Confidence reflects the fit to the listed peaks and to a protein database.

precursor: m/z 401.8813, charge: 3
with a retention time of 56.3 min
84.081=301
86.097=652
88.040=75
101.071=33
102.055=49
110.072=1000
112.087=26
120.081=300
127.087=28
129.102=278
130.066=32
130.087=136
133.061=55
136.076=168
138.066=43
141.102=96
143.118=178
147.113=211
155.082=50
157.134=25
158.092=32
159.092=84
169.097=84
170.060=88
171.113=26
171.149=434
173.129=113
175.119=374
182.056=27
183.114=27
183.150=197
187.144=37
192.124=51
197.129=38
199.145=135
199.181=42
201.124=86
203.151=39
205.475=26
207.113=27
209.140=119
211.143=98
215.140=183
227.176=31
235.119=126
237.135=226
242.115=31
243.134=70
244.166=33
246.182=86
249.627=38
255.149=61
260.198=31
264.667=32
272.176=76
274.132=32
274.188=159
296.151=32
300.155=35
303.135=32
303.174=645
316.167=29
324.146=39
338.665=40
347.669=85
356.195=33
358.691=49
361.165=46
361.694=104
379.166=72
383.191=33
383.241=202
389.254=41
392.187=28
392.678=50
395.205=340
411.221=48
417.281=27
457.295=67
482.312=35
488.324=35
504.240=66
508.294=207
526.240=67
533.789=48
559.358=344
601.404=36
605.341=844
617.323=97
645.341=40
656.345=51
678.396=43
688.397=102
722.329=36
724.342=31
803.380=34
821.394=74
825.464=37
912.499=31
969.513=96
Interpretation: HPGSFD[-18.0106]VVHVK
Estimated confidence: probable, 85%
Could also be: something else, unlikely, 15%
Calculated mass: 1202.6196 Da; Matched intensity: 29%; Backbone bonds with an ion: 9 of 10; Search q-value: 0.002; Neutral mass: 1202.622 Da; Residues whose order the peaks leave open: D6-V7
Fragment ions: 147.113: y1, 246.182: y2, 383.241: y3, 192.124: y3^2+, 482.312: y4, 678.396: y6, 825.464: y7, 912.499: y8, 969.513: y9, 533.789: y10^2+, 356.195: y10^3+, 235.119: b2, 526.240: b5, 722.329: b7, 821.394: b8, 129.102: y1-H2O, 130.087: y1-NH3, 274.132: b3-H2O, 361.165: b4-H2O, 803.380: b8-H2O, 242.115: int. PGS, 84.081: immonium K-NH3, 110.072: immonium H, 120.081: immonium F

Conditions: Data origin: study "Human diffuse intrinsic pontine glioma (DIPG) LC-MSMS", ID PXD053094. The sample was taken from Homo sapiens. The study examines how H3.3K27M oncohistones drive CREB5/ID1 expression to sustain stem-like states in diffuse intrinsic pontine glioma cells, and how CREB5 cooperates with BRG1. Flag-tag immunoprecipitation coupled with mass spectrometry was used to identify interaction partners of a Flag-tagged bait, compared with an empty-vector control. The sample: material: anti-Flag immunoprecipitate from whole-cell lysate; extract: Flag affinity pull-down, SDS-PAGE gel bands. Proteolysis was carried out with trypsin. The spectra come from Q Exactive HF, and fragmentation was by HCD.